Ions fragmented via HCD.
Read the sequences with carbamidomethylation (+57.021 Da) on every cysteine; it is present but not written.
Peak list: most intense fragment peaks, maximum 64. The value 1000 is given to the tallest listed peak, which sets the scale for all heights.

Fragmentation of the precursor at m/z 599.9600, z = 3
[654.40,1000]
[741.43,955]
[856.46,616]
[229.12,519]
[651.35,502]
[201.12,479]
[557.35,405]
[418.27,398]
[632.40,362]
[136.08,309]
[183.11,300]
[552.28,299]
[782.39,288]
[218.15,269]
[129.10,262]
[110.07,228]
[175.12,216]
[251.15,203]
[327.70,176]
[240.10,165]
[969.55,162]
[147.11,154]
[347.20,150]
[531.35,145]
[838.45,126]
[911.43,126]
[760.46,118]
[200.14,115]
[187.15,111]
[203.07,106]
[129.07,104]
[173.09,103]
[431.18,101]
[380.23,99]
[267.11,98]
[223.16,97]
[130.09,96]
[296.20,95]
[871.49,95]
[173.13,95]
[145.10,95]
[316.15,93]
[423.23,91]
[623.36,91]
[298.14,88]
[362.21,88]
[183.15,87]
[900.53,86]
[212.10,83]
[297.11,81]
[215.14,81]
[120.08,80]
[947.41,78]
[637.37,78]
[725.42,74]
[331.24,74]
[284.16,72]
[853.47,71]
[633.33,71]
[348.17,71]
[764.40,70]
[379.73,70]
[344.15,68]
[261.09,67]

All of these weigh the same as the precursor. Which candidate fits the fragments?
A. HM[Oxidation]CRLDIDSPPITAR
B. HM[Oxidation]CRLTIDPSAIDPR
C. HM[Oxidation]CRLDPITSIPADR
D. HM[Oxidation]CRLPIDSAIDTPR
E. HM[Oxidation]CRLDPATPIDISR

A, that is, HM[Oxidation]CRLDIDSPPITAR.

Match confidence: strong, 90%
Assigned peaks: 110.07 immonium H, 175.12 y1, 298.14 internal IDS-H2O, 316.15 internal IDS, 327.70 y6++, 344.15 internal DID, 347.20 y3, 362.21 y7-H2O++, 431.18 internal DIDS, 557.35 y5, 637.37 y6-NH3, 654.40 y6, 741.43 y7, 838.45 y8-H2O, 856.46 y8, 969.55 y9